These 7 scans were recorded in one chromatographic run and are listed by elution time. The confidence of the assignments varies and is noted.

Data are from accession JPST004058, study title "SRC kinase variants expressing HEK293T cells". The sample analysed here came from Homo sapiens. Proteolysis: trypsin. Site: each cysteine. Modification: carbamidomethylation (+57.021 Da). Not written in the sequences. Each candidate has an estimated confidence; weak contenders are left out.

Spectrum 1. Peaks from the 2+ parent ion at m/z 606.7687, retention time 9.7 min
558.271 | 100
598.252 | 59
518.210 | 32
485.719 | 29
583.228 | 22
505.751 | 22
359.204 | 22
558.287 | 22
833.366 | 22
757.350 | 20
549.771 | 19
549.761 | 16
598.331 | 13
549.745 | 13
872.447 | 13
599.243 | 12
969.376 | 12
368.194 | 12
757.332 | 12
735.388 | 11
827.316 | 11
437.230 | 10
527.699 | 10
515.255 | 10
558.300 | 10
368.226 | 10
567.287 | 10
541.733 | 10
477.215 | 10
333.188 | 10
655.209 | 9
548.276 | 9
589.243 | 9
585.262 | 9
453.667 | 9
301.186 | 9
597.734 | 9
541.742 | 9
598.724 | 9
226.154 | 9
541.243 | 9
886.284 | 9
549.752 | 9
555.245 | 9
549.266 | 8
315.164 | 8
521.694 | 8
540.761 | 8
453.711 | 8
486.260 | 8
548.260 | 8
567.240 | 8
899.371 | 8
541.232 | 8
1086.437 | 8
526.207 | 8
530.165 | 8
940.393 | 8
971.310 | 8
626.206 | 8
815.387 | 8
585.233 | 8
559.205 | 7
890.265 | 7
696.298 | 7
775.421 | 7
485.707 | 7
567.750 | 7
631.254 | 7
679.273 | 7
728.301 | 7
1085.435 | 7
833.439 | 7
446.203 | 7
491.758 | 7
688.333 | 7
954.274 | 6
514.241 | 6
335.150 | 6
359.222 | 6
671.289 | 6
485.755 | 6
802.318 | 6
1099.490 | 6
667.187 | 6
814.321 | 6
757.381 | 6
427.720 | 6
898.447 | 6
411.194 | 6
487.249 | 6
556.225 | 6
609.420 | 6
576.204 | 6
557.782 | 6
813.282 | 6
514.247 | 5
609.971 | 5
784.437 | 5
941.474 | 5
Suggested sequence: KGEPAY(ph)ENPK, 0.90
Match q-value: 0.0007 | Precursor neutral mass: 1211.523 Da | Residues whose order the peaks leave open: K1-E3, P4-Y6, E7-N8, P9-K10
Marked peaks:
226.154 → y2-H2O
315.164 → b3
487.249 → y4
557.782 → precursor-H3PO4^2
598.252 → precursor-NH3^2
969.376 → b8

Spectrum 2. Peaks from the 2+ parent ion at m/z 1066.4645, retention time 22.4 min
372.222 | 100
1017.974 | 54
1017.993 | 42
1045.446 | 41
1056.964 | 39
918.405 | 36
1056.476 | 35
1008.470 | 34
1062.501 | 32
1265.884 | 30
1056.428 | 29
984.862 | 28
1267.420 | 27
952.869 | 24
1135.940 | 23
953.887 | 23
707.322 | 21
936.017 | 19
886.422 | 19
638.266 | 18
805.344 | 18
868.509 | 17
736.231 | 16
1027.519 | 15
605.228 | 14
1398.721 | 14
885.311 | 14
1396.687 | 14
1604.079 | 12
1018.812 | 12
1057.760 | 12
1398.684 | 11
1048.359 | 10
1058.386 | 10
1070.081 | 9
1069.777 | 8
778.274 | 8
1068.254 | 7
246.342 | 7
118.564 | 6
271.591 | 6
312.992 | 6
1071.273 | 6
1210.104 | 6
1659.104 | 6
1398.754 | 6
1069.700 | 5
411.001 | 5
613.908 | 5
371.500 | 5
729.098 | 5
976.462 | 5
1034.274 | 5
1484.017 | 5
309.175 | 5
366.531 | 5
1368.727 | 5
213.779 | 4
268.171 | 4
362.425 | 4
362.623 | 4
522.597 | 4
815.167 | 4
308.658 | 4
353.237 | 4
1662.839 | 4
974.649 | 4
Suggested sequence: KVSS(ph)SS(ph)PQSGCPSPTIPAGK, 0.30; else KVS(ph)SSS(ph)PQSGCPSPTIPAGK, 0.15; else KVSSS(ph)S(ph)PQSGCPSPTIPAGK, 0.15; else KVSS(ph)S(ph)SPQSGCPSPTIPAGK, 0.10
Too few site-determining ions to place the modification firmly.
Precursor neutral mass: 2130.914 Da
Marked peaks under the best match:
372.222 → y4
638.266 → b6-H3PO4
736.231 → b6
952.869 → y18^2
1027.519 → y10
1048.359 → b9
1396.687 → y14

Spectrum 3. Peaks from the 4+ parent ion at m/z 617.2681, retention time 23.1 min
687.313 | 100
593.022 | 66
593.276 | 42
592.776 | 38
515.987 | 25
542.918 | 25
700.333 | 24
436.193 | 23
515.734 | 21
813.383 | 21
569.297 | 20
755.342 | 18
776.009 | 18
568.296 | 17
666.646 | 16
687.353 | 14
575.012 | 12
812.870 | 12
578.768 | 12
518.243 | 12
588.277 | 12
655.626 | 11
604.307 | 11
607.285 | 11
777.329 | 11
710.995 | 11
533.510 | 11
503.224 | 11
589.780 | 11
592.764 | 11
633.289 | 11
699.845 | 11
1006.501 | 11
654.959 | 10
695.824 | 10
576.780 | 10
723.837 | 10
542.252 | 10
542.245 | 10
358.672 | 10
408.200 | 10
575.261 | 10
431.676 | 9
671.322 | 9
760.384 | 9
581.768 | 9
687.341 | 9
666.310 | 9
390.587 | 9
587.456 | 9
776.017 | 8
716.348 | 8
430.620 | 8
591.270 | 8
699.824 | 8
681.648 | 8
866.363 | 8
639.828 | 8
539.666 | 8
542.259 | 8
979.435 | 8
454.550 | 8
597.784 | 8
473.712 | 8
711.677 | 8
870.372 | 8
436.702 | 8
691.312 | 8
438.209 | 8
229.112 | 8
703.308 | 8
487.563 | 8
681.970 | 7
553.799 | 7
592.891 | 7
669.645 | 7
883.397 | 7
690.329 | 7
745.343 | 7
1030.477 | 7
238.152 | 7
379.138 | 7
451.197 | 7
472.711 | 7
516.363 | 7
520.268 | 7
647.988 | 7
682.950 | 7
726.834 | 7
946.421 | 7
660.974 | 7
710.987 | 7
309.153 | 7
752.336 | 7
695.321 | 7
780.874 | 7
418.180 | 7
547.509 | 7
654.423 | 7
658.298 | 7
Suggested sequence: AS(ph)PAPGSGHPEGPGAHLDM(ox)NSLDR, 0.85; else ASPAPGS(ph)GHPEGPGAHLDM(ox)NSLDR, 0.05
Too few site-determining ions to place the modification firmly.
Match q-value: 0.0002 | Precursor neutral mass: 2465.043 Da | Residues whose order the peaks leave open: A1-P3, G6-H9, P10-E11, P13-H16, D18-M19, N20-R24
Marked peaks under the best match:
309.153 → b4-H3PO4
436.193 → internal-PGSGH
542.252 → y15^3
591.270 → b14-H3PO4^2
592.776 → precursor-H3PO4^4
593.022 → precursor-H3PO4^4 isotope
593.276 → precursor-H3PO4^4 2nd isotope
604.307 → y5
607.285 → b8-H3PO4
654.959 → y19^3
671.322 → y12^2
687.313 → y20^3
687.341 → y6-CH4SO
691.312 → y13-NH3^2
695.321 → b16-H3PO4^2
695.824 → b16-H3PO4^2 isotope
699.824 → y13^2
710.995 → y21^3
755.342 → y14-H2O^2
780.874 → y15-CH4SO^2
812.870 → y15^2
866.363 → y7
979.435 → y8
1030.477 → y20^2

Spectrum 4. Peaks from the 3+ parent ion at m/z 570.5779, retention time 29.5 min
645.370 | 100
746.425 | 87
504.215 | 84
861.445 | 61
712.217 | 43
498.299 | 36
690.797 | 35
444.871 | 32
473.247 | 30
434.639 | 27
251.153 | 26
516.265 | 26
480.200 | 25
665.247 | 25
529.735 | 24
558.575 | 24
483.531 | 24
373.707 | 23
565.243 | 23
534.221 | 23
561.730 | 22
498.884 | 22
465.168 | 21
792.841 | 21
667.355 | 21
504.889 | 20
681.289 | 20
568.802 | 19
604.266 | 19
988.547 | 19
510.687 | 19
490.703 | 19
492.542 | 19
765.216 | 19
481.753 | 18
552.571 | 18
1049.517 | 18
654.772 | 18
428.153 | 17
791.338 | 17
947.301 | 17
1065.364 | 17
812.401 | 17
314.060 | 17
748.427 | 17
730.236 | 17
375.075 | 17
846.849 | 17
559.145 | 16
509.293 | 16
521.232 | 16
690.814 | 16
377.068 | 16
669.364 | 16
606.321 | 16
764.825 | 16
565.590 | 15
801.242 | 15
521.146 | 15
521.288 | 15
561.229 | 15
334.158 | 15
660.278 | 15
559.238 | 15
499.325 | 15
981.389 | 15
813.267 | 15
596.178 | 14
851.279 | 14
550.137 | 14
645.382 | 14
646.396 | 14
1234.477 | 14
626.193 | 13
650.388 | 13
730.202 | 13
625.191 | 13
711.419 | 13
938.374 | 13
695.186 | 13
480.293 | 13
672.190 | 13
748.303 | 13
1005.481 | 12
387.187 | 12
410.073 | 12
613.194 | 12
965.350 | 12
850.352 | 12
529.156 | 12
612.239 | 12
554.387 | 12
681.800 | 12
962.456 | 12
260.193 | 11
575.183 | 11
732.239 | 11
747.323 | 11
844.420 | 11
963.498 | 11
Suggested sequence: QAMY(ph)SSTDTFTHLK, 0.70; else QAMYS(ph)STDTFTHLK, 0.20; else QAMYSS(ph)TDTFTHLK, 0.10
Too few site-determining ions to place the modification firmly.
Precursor neutral mass: 1708.712 Da
Marked peaks under the best match:
260.193 → y2
373.707 → y6^2
480.293 → y4-H2O
481.753 → y8^2
498.299 → y4
504.215 → y12^3
516.265 → y9-H2O^2
645.370 → y5
681.289 → y11-H2O^2
730.236 → b6-H2O
746.425 → y6
791.338 → y13^2
844.420 → y7-NH3
861.445 → y7
947.301 → b8-NH3
1049.517 → y9
1065.364 → b9

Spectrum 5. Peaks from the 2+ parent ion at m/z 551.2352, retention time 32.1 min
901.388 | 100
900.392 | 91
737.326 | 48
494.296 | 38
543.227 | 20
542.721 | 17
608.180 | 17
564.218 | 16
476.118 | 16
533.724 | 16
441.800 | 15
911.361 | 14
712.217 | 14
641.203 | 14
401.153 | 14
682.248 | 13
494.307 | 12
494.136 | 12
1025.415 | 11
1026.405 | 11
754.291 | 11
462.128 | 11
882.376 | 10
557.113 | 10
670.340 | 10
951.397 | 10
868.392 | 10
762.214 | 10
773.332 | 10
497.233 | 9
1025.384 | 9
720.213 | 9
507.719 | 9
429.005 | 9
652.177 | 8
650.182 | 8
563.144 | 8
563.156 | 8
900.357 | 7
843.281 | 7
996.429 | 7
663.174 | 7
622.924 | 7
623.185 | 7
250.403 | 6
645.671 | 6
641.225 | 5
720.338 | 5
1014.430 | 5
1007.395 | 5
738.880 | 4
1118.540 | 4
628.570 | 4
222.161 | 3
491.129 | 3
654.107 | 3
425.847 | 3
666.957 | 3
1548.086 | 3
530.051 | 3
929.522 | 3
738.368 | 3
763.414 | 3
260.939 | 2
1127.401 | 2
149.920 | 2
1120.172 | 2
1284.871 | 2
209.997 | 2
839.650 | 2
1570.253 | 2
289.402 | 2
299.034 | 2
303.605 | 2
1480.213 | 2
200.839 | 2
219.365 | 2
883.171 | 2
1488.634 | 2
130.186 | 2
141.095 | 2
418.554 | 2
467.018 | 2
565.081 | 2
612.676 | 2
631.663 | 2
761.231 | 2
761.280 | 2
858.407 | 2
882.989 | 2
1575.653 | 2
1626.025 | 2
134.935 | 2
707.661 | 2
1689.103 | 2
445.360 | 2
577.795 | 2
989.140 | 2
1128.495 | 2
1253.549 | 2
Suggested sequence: SNYY(ph)SFIK, 0.90
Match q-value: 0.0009 | Precursor neutral mass: 1100.456 Da | Residues whose order the peaks leave open: S5-K8
Marked peaks:
494.296 → y4
507.719 → y7^2
542.721 → precursor-NH3^2
543.227 → precursor-NH3^2 isotope
608.180 → b4
641.203 → internal-YY(ph)SF
737.326 → y5
882.376 → y6-H2O
900.392 → y6
901.388 → y6 isotope
996.429 → y7-H2O
1014.430 → y7

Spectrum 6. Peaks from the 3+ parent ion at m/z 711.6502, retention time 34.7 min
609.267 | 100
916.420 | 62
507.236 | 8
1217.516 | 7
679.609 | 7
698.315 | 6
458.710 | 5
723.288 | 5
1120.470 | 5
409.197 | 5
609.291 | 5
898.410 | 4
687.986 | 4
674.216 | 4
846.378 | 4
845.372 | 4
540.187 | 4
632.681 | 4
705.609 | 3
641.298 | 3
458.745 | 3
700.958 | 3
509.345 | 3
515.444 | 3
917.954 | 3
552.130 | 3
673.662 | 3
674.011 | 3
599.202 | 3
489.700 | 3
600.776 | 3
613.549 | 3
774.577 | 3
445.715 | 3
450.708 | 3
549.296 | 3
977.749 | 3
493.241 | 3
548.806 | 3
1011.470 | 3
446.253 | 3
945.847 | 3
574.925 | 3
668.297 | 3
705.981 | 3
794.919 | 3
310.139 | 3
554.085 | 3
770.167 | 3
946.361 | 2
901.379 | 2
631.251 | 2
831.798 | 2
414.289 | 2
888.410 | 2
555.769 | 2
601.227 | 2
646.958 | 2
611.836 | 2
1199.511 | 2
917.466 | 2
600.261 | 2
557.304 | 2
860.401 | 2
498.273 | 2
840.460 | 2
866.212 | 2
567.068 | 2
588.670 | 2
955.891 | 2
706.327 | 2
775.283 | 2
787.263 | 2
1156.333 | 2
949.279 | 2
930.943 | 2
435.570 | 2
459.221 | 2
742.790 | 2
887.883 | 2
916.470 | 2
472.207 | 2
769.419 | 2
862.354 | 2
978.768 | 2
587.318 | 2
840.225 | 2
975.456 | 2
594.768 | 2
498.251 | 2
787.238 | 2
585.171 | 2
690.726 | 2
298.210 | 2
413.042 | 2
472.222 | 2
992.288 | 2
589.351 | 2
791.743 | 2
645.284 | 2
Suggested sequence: AERDPEFAPPSDY(ph)FVGQK, 0.85
Precursor neutral mass: 2131.929 Da | Residues whose order the peaks leave open: A1-D4, P5-E6, S11-V15, G16-K18
Marked peaks:
458.710 → b8^2
472.222 → b4
507.236 → b9^2
555.769 → b10^2
600.261 → y10-H2O^2
609.267 → y10^2
698.315 → b6
705.981 → precursor-NH3^3
845.372 → b7
846.378 → b7 isotope
898.410 → b8-H2O
901.379 → b15^2
916.420 → b8
1120.470 → y9
1199.511 → y10-H2O
1217.516 → y10

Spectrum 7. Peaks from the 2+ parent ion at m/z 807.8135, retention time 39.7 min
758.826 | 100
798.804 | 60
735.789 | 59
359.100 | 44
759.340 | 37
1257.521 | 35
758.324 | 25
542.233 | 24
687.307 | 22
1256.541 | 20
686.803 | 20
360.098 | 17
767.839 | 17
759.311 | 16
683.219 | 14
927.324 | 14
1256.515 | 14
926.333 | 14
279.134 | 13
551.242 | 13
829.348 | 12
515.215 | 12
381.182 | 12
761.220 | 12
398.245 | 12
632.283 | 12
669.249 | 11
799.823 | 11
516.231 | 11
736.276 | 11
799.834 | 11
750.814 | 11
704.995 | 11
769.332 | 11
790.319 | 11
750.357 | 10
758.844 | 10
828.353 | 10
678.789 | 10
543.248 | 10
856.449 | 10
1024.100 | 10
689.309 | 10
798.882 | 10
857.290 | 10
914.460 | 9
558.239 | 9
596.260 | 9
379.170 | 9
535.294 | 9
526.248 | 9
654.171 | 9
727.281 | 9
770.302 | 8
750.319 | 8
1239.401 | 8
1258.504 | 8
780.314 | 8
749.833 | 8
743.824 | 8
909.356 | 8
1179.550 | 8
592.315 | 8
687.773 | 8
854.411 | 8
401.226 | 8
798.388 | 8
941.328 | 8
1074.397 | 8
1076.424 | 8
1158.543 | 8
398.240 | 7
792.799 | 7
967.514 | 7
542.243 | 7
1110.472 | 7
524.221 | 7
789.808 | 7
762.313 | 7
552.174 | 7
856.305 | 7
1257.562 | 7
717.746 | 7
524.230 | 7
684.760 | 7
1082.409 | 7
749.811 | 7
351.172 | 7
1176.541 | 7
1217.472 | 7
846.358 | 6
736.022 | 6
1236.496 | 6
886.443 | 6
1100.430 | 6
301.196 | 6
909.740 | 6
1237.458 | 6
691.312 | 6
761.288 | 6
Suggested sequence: GSPHYFS(ph)PFRPY(ph), 0.99
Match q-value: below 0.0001 | Precursor neutral mass: 1613.612 Da | Residues whose order the peaks leave open: G1-S2, P3-H4, P8-F9, P11-Y12
Marked peaks:
359.100 → y2
379.170 → b4
524.221 → b5-H2O
542.233 → b5
686.803 → y10-H3PO4^2
687.307 → y10-H3PO4^2 isotope
689.309 → b6
727.281 → y10-NH3^2
735.789 → y10^2
758.324 → b7-H3PO4
758.826 → precursor-H3PO4^2
759.311 → y5
770.302 → y11-H2O^2
798.804 → precursor-H2O^2
828.353 → y6-H3PO4
856.305 → b7
926.333 → y6
1082.409 → b9-H2O
1100.430 → b9
1158.543 → b10-H3PO4
1256.515 → b10